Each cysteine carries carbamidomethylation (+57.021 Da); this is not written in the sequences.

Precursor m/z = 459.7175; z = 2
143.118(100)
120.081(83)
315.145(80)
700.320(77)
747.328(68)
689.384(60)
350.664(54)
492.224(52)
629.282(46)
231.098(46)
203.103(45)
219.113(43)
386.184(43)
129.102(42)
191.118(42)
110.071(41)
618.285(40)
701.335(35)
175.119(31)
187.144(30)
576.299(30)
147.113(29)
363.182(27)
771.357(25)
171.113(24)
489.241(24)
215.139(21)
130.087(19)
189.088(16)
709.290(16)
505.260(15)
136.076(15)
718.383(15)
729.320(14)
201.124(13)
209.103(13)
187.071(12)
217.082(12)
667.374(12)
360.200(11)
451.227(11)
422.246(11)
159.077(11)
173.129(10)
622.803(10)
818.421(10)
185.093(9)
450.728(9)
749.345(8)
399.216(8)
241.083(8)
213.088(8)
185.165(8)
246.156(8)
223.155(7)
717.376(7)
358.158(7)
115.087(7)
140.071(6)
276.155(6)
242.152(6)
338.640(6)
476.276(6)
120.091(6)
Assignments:
175.119 → y1 +R
363.182 → y3 +GM
492.224 → y4 +E
629.282 → y5 +H
315.145 → y5(2+)
700.320 → y6 +A
350.664 → y6(2+)
771.357 → y7 +A
386.184 → y7(2+)
219.113 → b2 +FA
191.118 → a2
110.071 → imm H
120.081 → imm F
Interpretation: FAAHEGMR (prob. 99%)
Modified residues: none | Molecular formula: C39H59N13O11S | Calculated monoisotopic mass: 917.4178 Da | Intensity explained: 40% | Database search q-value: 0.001 | Observed mass: 917.420 Da | Order taken from the database: G6-M7

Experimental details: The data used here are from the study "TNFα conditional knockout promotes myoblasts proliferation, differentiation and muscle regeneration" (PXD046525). Sampled organism(s): Mus musculus. Recorded for this sample: material: primary myoblasts; genotype: floxed control (Tnf flox); time: 2 days differentiation; extract: nuclear protein fraction. Peptides were generated by digestion with trypsin. Precursors were fragmented using HCD; instrument: Orbitrap Exploris 480.